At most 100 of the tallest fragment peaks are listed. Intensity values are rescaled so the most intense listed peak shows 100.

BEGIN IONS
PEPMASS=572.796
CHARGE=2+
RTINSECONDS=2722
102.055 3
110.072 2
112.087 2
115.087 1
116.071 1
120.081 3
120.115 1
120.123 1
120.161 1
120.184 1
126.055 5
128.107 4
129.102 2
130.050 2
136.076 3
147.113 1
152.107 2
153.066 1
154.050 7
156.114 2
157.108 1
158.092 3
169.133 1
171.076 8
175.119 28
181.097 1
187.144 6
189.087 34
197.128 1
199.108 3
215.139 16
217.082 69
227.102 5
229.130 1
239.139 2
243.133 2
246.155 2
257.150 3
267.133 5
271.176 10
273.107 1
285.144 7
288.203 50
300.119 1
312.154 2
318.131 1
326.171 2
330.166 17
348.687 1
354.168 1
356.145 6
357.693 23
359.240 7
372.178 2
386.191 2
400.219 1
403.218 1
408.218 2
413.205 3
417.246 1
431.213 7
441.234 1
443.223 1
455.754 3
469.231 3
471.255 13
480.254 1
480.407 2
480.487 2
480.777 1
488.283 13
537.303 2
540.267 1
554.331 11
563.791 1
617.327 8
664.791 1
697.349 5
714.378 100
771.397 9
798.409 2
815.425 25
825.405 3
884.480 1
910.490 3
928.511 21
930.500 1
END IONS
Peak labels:
175.119  y1
246.155  y2
359.240  y3
488.283  y4
617.327  y5
714.378  y6
357.693  y6^2
815.425  y7
408.218  y7^2
928.511  y8
217.082  b2
330.166  b3
431.213  b4
157.108  y1-H2O
158.092  y1-NH3
229.130  y2-NH3
471.255  y4-NH3
697.349  y6-NH3
348.687  y6-H2O^2
455.754  y8-H2O^2
312.154  b3-H2O
413.205  b4-H2O
189.087  a2
403.218  a4
563.791  precursor-H2O^2
181.097  internal TP-H2O
187.144  internal LT-CO
197.128  internal LT-H2O
199.108  internal TP
215.139  internal LT
227.102  internal PE
243.133  internal EL
354.168  internal EEL-H2O
356.145  internal PEE
372.178  internal EEL
441.234  internal ELTP
469.231  internal PEEL
540.267  internal PEELA
102.055  E immonium
112.087  R-NH3 immonium
Best hit: SELTPEELAR (99%)
PTMs: none; Explained intensity: 71%; Backbone bonds with an ion: 8 of 9; Source protein: Probable small nuclear ribonucleoprotein Sm D2 (SmD2, Q9VI10); Measured neutral mass: 1143.577 Da; Stretches of unproven order: S1-E2

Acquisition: Taxonomy: Drosophila melanogaster. Protease: trypsin. MS/MS on Q Exactive, fragmentation by HCD.